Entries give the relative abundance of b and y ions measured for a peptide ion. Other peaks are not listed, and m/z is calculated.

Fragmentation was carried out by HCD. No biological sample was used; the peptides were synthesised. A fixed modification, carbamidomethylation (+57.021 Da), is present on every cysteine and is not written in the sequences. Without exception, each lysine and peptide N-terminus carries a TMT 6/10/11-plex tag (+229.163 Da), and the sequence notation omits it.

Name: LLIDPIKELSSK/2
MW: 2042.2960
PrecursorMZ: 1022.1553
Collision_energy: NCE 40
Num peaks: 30
343.254 78 b1
376.276 18 y1
456.338 70 b2
463.308 16 y2
550.340 21 y3
569.422 25 b3
575.366 7 y6^2
626.426 3 b7^2
631.908 3 y7^2
663.424 18 y4
680.434 60 y8^2
684.449 100 b4
690.947 6 b8^2
737.948 4 y9^2
747.489 1 b9^2
781.502 4 b5
791.005 1 b10^2
792.466 16 y5
794.490 1 y10^2
851.032 2 y11^2
894.586 5 b6
1149.724 16 y6
1251.844 4 b7
1262.808 4 y7
1359.861 54 y8
1380.887 5 b8
1474.888 8 y9
1493.971 1 b9
1587.972 3 y10
1701.056 3 y11

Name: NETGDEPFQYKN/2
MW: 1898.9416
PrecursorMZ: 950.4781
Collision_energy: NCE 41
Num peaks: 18
344.213 29 b1
473.256 28 b2
490.319 16 y2
574.303 14 b3
631.325 8 b4
653.382 18 y3
746.352 100 b5
781.441 8 y4
875.394 42 b6
884.451 3 b11^2
928.509 4 y5
972.447 9 b7
1025.562 16 y6
1119.516 10 b8
1154.604 5 y7
1247.574 11 b9
1326.653 3 y9
1410.637 4 b10

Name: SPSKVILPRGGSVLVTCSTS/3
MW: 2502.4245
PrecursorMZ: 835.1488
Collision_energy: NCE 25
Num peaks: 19
106.050 3 y1
207.098 18 y2
294.130 7 y3
317.202 10 b1
454.160 18 y4
479.310 7 b5^2
535.852 13 b6^2
555.208 31 y5
592.394 21 b7^2
654.276 4 y6
819.509 6 b12^2
869.043 17 b13^2
925.585 48 b14^2
975.119 100 b15^2
1025.643 49 b16^2
1094.122 6 y19^2
1105.658 18 b17^2
1149.174 18 b18^2
1320.658 6 y13

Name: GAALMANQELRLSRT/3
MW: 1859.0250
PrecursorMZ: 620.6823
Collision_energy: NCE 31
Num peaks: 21
120.066 7 y1
287.192 13 b1
358.229 7 b2
363.199 13 y3
373.238 73 y6^2
429.266 27 b3
476.283 20 y4
542.350 100 b4
558.810 13 y9^2
594.328 7 y10^2
659.848 7 y11^2
673.390 67 b5
692.882 13 b11^2
716.390 7 y12^2
744.428 33 b6
751.909 13 y13^2
787.428 7 y14^2
792.940 13 b13^2
858.471 20 b7
986.529 13 b8
1115.572 13 b9

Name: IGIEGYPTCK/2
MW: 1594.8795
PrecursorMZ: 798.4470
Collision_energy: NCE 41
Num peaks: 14
343.254 53 b1
376.276 34 y1
400.276 100 b2
513.360 35 b3
536.306 31 y2
637.354 11 y3
642.402 40 b4
699.424 55 b5
734.407 97 y4
862.487 19 b6
897.470 9 y5
954.492 15 y6
1083.534 7 y7
1253.640 5 y9

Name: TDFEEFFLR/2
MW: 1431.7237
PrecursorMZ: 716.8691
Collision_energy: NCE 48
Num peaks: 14
175.119 100 y1
288.203 14 y2
331.218 16 b1
435.271 7 y3
446.245 91 b2
582.340 21 y4
593.313 35 b3
711.382 11 y5
722.356 61 b4
840.425 3 y6
851.398 56 b5
987.493 16 y7
998.467 7 b6
1102.520 3 y8